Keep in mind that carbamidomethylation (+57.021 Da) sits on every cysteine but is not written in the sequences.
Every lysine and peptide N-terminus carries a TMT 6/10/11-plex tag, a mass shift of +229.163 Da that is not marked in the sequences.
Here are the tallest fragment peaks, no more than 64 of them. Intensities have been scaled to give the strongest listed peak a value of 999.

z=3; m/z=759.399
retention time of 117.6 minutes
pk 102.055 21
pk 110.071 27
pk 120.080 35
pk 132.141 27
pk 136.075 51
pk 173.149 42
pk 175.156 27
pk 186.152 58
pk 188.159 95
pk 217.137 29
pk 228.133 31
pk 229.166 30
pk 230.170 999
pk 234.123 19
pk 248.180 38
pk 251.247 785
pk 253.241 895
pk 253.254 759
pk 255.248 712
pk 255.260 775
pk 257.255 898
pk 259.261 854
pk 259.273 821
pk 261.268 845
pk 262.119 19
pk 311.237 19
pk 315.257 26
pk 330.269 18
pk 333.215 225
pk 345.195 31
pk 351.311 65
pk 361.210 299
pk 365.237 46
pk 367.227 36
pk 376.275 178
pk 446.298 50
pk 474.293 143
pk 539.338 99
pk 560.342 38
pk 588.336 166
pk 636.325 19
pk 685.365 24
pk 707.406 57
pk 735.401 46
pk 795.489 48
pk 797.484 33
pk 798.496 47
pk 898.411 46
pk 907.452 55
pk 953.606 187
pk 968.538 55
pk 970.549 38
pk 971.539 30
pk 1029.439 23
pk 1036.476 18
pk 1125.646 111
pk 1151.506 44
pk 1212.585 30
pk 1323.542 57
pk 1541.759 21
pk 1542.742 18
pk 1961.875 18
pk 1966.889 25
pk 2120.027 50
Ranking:
1. MINFGDEDGDGKYK: 99%
Modified residues: only the fixed ones; Organism: Mytilus galloprovincialis; Neutral mass: 2275.175 Da; Residues the ladder does not order: G5-D6, G9-D10, G11-K12
Peak assignments: 230.170 cleaved tag, 361.210 b1, 333.215 a1, 953.606 y4, 376.275 y1, 588.336 b3, 474.293 b2, 1125.646 y6, 539.338 y2, 1323.542 b10, 707.406 a4, 907.452 b6, 136.075 immonium Y, 446.298 a2, 735.401 b4, 1151.506 b8, 560.342 a3, 120.080 immonium F, 685.365 y8²⁺, 1541.759 y10, 102.055 immonium E, 1036.476 b7

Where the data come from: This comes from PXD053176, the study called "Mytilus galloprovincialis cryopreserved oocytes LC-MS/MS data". organism=Mytilus galloprovincialis. Sample details: material: oocytes; multiplexed conditions: seawater control, DMSO 1.5 M, ethylene glycol 1.5 M, each cryoprotectant with flash freezing or monitored slow freezing; fraction: 5. The protease used was trypsin. MS instrument: LTQ Orbitrap Elite.